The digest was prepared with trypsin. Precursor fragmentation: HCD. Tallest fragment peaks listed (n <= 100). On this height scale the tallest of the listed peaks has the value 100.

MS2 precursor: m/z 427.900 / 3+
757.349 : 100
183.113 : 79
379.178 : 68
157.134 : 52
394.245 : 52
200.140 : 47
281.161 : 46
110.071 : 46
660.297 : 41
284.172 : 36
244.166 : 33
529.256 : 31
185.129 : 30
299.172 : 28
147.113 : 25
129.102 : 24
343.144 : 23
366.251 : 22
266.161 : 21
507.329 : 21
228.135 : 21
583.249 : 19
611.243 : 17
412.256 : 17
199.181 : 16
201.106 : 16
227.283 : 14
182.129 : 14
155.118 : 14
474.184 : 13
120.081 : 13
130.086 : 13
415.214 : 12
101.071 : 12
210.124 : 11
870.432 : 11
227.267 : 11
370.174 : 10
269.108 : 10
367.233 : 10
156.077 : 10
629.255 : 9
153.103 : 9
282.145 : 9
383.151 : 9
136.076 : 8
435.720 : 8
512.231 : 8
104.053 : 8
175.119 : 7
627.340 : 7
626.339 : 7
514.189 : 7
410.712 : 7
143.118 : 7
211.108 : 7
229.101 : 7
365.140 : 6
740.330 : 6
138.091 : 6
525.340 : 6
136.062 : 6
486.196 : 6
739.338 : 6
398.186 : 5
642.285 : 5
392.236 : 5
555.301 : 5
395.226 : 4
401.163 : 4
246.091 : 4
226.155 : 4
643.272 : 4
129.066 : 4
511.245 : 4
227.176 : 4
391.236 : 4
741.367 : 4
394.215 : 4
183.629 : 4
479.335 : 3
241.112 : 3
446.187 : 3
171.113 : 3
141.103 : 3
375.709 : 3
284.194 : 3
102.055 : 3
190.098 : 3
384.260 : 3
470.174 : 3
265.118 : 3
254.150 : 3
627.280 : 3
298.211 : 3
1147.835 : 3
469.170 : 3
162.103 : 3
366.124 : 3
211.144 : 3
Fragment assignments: 147.113 [y1], 284.172 [y2], 415.214 [y3], 529.256 [y4], 660.297 [y5], 757.349 [y6], 379.178 [y6++], 870.432 [y7], 435.720 [y7++], 228.135 [b2], 299.172 [b3], 412.256 [b4], 525.340 [b5], 129.102 [y1-H2O], 130.086 [y1-NH3], 266.161 [y2-H2O], 398.186 [y3-NH3], 511.245 [y4-H2O], 512.231 [y4-NH3], 643.272 [y5-NH3], 740.330 [y6-NH3], 210.124 [b2-H2O], 211.108 [b2-NH3], 281.161 [b3-H2O], 282.145 [b3-NH3], 394.245 [b4-H2O], 395.226 [b4-NH3], 507.329 [b5-H2O], 101.071 [a1], 200.140 [a2], 384.260 [a4], 143.118 [VA-CO internal], 157.134 [AI-CO internal], 171.113 [VA internal], 185.129 [AI internal], 199.181 [IL-CO internal], 201.106 [PM-CO internal], 211.144 [LP internal], 227.176 [IL internal], 229.101 [PM internal], 241.112 [MH-CO internal], 246.091 [MN internal], 269.108 [MH internal], 298.211 [AIL internal], 343.144 [PMN internal], 383.151 [NMH internal], 474.184 [PMNM internal], 514.189 [MNMH internal], 611.243 [PMNMH internal], 104.053 [M immonium], 110.071 [H immonium]
Top hit: QVAILPMNMHK (0.99)
Modifications: none | Backbone bonds with an ion: 9 of 10 | Neutral mass: 1280.678 Da | Order not shown by the fragments: Q1-V2